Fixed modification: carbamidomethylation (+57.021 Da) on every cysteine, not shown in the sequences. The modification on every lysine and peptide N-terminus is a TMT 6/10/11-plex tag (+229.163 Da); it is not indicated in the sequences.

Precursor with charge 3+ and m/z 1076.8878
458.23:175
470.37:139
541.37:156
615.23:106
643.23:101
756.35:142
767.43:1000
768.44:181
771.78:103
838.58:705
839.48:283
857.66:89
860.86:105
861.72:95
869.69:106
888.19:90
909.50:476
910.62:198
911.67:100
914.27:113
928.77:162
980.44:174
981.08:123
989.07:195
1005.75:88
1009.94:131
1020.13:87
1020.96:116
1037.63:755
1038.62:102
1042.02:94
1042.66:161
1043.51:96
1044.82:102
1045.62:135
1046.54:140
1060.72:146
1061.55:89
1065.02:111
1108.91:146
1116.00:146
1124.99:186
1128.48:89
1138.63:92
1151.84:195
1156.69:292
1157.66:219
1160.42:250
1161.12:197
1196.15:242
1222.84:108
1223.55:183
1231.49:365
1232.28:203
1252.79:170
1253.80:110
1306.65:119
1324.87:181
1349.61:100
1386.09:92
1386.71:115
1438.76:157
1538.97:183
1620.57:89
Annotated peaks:
- 767.43: y_7
- 1037.63: y_11
- 838.58: y_8
- 909.50: y_9
- 1231.49: b_23^2+
- 1156.69: b_9
- 1160.42: b_21^2+
- 1196.15: b_22^2+
- 1157.66: b_9 M+1
- 910.62: y_9 M+1
- 1124.99: b_20^2+
- 768.44: y_7 M+1
- 1324.87: b_11
- 458.23: y_4
- 1252.79: y_14
- 1042.66: b_8
- 1438.76: b_12
- 1108.91: y_12
- 756.35: b_5
- 1306.65: b_11-18
- 1222.84: b_23-18^2+
- 1038.62: y_11 M+1
- 643.23: b_4
- 1043.51: b_8 M+1
- 1138.63: b_9-18
- 1386.09: b_26^2+
- 857.66: b_6
Rank 1: AIDNLTANNPANCCAFGSAGAAAPLVGLLR
Chance of being right: 0.99
Mods: only the fixed ones; Elemental formula: C135[13C]4H227N40[15N]O43S2; Precursor error: +1.0 ppm; Bonds covered: 15 of 29; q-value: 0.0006; Organism: Paratrimastix pyriformis; Neutral mass: 3227.642 Da

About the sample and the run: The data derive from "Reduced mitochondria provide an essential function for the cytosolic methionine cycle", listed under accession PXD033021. Taxonomy: Paratrimastix pyriformis. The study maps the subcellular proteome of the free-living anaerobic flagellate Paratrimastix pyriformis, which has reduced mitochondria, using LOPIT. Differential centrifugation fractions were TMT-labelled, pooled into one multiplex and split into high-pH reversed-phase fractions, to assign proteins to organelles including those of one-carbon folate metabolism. Recorded for this sample: material: cells; tmt channels: differential centrifugation subcellular fractions (LOPIT). Protein digestion was performed with trypsin. Spectra from Orbitrap Fusion, fragmentation method CID. Fragment m/z values are accurate only to about 0.5.